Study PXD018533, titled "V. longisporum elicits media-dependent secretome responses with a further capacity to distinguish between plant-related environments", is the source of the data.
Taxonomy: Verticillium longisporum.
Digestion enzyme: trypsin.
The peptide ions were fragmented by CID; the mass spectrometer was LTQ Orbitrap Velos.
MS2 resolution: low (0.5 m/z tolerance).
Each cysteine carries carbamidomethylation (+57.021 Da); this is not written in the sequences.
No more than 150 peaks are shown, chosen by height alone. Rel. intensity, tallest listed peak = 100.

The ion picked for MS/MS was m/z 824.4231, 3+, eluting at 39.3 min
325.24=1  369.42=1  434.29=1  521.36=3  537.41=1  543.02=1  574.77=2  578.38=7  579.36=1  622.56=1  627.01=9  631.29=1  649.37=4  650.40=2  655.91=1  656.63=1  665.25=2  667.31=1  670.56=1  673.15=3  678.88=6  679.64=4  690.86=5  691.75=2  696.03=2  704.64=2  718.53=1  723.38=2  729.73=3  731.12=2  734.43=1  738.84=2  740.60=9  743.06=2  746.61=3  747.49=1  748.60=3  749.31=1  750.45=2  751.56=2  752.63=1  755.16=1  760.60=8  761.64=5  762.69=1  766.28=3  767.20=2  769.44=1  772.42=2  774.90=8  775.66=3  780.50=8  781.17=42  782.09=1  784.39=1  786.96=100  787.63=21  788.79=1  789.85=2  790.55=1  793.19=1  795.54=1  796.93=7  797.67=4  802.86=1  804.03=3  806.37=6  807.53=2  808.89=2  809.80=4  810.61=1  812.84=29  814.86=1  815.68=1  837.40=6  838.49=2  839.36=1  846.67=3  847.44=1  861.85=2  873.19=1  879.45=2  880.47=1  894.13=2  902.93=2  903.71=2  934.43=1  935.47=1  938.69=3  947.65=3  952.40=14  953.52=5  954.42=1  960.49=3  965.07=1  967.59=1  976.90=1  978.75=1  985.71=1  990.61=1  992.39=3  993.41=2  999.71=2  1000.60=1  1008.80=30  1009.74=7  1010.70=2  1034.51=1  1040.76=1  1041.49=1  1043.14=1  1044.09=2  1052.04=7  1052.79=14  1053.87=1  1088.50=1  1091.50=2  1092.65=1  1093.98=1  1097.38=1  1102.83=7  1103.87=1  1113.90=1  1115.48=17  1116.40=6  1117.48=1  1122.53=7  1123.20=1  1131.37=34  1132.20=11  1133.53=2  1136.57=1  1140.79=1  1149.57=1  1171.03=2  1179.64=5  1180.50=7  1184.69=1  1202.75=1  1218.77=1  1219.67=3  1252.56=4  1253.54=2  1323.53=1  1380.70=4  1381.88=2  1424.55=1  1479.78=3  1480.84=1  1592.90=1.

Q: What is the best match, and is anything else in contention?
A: IPGTSPNLVIVGAHYDSTAGSSTAR (99%)

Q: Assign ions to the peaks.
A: 521.36 y5, 578.38 y6, 579.36 y6 13C, 627.01 y12(2+), 678.88 b14(2+), 690.86 y14(2+), 740.60 y15(2+), 750.45 y8, 760.60 b15(2+), 780.50 b8, 786.96 y24(3+), 796.93 y16(2+), 837.40 y9, 838.49 y9 13C, 879.45 b9, 880.47 b9 13C, 947.65 b19(2+), 952.40 y10, 953.52 y10 13C, 1008.80 y20(2+), 1052.04 y21(2+), 1115.48 y11, 1116.40 y11 13C, 1131.37 y23(2+), 1179.64 y24(2+), 1219.67 b13, 1252.56 y12, 1253.54 y12 13C, 1380.70 y14, 1381.88 y14 13C, 1479.78 y15, 1480.84 y15 13C